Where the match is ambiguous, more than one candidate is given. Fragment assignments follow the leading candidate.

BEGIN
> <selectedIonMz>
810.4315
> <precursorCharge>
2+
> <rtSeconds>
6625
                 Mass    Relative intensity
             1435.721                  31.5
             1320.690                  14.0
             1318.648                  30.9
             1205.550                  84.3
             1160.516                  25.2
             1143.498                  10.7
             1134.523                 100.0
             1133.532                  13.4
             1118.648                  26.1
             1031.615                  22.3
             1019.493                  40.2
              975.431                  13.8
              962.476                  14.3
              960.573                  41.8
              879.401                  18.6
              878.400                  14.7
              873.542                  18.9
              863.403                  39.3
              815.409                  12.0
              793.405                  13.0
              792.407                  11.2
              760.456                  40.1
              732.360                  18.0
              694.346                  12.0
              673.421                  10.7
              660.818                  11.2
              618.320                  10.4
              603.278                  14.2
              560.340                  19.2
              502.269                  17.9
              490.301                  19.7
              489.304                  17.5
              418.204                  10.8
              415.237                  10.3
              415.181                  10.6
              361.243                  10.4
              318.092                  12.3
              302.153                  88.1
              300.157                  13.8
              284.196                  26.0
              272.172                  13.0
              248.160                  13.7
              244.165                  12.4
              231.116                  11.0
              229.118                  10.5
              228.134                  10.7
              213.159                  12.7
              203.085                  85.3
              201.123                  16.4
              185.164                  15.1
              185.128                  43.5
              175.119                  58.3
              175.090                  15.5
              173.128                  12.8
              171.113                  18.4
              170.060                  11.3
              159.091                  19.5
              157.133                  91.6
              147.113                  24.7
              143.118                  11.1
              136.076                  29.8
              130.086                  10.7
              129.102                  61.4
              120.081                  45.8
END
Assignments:
| m/z | ion |
|---|---|
| 129.102 | y(1)-H2O |
| 130.086 | y(1)-NH3 |
| 147.113 | y(1) |
| 157.133 | a(2) |
| 185.128 | b(2) |
| 248.160 | y(2) |
| 300.157 | b(3) |
| 318.092 | internal DDS |
| 361.243 | y(3) |
| 415.181 | b(4) |
| 489.304 | y(4) |
| 560.340 | y(5) |
| 673.421 | y(6) |
| 760.456 | y(7) |
| 873.542 | y(8) |
| 960.573 | y(9) |
| 1031.615 | y(10) |
| 1118.648 | y(11) |
| 1320.690 | y(13) |
| 1435.721 | y(14) |
Possible identities:
- AIDDSSASISLAQLTK (confidence 99%)
Mods: none
Molecular formula: C68H118N18O27
Monoisotopic mass: 1618.8414 Da
Precursor mass error: +4.4 ppm
Share of listed intensity explained: 33%
Protein's organism: Homo sapiens
Residues whose order the peaks leave open: A1-I2

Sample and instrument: The study covers Homo sapiens and Mus musculus. The digesting enzyme was trypsin. Spectrometer: Q Exactive.